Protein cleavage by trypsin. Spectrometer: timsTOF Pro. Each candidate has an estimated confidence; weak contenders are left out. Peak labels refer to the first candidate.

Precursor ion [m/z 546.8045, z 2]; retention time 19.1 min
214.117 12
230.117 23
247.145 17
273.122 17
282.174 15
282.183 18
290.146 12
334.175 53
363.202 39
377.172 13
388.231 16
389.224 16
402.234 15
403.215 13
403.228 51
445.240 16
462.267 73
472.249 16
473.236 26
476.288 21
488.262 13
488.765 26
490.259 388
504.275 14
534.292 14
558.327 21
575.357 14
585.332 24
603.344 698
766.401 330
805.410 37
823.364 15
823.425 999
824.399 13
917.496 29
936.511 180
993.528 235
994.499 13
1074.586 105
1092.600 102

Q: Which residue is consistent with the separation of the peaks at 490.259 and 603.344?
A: The residue matching the gap of 113.085 is leucine or isoleucine (L/I), residue mass 113.084.

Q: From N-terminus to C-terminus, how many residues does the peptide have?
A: It has 10 residues.

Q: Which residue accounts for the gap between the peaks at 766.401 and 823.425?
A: It works out to 57.024, which fits glycine (G) (residue mass 57.021).

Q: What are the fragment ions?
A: 823.425 [y7], 603.344 [b6], 490.259 [b5], 766.401 [y6], 993.528 [y9], 936.511 [y8], 1092.600 [p], 462.267 [a5], 334.175 [internal LGY], 403.228 [y3], 805.410 [y7-H2O], 473.236 [y4-NH3], 585.332 [b6-H2O], 273.122 [y2-NH3], 472.249 [b5-H2O], 403.215 [y7-H2O++], 488.262 [y9-H2O++], 290.146 [y2]

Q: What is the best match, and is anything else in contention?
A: VGLGYLSLDR (almost certain)

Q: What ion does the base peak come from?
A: m/z 823.425 is identified as y7, representing the last 7 residues (GYLSLDR), charge 1+.

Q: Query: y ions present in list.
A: y2, y3, y6, y7, y8 and y9.